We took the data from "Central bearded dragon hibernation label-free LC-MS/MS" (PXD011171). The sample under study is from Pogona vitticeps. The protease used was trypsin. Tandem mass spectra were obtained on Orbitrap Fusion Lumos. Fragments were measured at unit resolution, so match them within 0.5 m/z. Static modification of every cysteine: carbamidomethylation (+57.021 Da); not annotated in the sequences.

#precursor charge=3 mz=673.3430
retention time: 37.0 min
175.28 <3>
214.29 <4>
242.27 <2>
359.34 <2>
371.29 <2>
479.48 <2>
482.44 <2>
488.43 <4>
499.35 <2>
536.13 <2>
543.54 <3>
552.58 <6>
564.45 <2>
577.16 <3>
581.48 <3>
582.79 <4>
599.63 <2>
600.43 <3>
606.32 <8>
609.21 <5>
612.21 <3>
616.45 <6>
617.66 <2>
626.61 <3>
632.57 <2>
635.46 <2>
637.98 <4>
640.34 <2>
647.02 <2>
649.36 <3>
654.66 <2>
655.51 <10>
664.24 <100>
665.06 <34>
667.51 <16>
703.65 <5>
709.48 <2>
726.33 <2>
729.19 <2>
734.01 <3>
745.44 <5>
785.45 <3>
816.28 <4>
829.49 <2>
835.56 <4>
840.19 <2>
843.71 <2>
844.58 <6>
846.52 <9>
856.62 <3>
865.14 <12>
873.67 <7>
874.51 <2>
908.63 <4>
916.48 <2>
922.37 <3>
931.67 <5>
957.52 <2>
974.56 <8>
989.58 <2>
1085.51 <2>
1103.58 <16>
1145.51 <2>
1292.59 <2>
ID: GGASPSRPSSSSSFQVARPR
Chance of being right: 0.90
Mods: none | Intensity explained: 13% | Bonds covered: 5 of 19 | Protein: Synaptopodin 2-like protein (SYNPO2L, A0A6J0TH30) | Observed mass: 2017.007 Da | Residues whose order the peaks leave open: G1-R7, P8-S13, Q15-V16, A17-P19
Peak labels: 175.28: y1 | 499.35: y4 | 647.02: b14^2 | 667.51: parent-H2O^3 | 703.65: y13^2 | 709.48: y6-NH3 | 865.14: b18-H2O^2 or y16-NH3^2 | 922.37: b19^2 | 1145.51: b13 | 1292.59: b14